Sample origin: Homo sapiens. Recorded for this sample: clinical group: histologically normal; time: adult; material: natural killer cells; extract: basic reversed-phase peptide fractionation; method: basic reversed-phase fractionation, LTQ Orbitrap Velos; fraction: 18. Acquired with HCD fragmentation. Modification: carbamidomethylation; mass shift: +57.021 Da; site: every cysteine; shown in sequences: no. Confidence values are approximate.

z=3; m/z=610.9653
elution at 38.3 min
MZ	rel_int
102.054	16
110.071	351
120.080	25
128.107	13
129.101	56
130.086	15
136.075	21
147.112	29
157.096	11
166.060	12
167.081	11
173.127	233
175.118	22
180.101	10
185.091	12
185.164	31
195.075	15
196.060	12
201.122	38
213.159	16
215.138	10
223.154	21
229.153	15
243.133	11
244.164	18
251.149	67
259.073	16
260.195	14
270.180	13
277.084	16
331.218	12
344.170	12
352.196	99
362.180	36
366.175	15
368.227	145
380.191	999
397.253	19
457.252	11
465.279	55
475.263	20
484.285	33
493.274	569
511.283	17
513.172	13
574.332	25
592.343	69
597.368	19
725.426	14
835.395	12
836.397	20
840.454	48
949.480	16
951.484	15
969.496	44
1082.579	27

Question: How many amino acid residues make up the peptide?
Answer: A total of 16 residues.

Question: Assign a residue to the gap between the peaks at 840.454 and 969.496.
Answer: Gap of 129.042 observed, consistent with residue mass 129.043 for glutamate (E).

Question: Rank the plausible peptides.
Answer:
1. SIEM[+15.9949]NGTLEDQLSHLK (high, 99%)

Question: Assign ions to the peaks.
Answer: 110.071 is H immonium | 173.127 is a(2) | 129.101 is y(1)-18 | 840.454 is y(7) | 969.496 is y(8) | 201.122 is b(2) | 484.285 is y(4) | 147.112 is y(1) | 1082.579 is y(9) | 397.253 is y(3) | 597.368 is y(5) | 102.054 is E immonium | 951.484 is y(8)-18 | 130.086 is y(1)-17 | 260.195 is y(2) | 725.426 is y(6)

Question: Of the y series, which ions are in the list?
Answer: y1, y2, y3, y4, y5, y6, y7, y8 and y9.

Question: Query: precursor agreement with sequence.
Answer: Since the calculated m/z is 610.9683, the error works out to -4.8 ppm.

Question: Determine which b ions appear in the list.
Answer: b2.

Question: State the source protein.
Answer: Alpha-actinin-4 (ACTN4, O43707), residues 676 to 691.